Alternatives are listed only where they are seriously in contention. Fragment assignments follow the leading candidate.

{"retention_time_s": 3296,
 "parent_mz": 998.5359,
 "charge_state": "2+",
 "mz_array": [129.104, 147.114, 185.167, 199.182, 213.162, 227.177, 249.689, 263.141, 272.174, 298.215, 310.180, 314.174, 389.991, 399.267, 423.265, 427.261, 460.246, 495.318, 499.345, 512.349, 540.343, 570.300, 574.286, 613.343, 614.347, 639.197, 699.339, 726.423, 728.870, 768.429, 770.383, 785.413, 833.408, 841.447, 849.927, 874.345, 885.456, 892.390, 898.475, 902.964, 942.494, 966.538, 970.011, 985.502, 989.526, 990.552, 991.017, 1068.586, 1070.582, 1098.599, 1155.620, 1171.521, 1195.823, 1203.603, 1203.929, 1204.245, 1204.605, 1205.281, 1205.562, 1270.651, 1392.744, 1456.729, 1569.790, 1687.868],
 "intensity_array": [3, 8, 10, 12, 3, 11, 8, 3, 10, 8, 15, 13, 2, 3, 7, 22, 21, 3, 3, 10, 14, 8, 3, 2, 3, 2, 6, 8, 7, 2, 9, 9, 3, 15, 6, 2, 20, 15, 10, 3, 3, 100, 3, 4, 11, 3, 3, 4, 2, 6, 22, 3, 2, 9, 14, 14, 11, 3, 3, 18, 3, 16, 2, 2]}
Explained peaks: y1 +K = 147.11, y2 +Y = 310.18, y3 +L = 423.27, y4 +M[+15.9949] = 570.30, y5 +E = 699.34, y6 +A = 770.38, y7 +K = 898.48, y9 +GI = 1068.59, y10 +S = 1155.62, y11 +D = 1270.65, y12 +W = 1456.73, y12^2 = 728.87, y13 +L = 1569.79, y13^2 = 785.41, y14^2 +E = 849.93, y15^2 +A = 885.46, b2 +LI = 227.18, b3 +A = 298.22, b4 +E = 427.26, b5 +L = 540.34, b6 +W = 726.42, b7 +D = 841.45, b9 +SG = 985.50, b10 +I = 1098.60, y1-18 = 129.10, a2 = 199.18, a4 = 399.27, a5 = 512.35, precursor-64^2 = 966.54, precursor-18^2 = 989.53, int IAE = 314.17
Shortlist:
- LIAELWDSGIKAEM[+15.9949]LYK (99%)
Elemental formula: C92H146N20O27S
Calculated monoisotopic mass: 1995.0387 Da
Matched intensity: 70%
Backbone bonds with an ion: 15 of 16
From protein: Histidine--tRNA ligase, mitochondrial (HARS2, P49590)
Protein positions: 428-444
Species: Homo sapiens
Neutral mass: 1995.057 Da
Order not shown by the fragments: none

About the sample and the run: Derived from Homo sapiens. Enzymatic digestion was performed using trypsin. Which fragmentation method? HCD.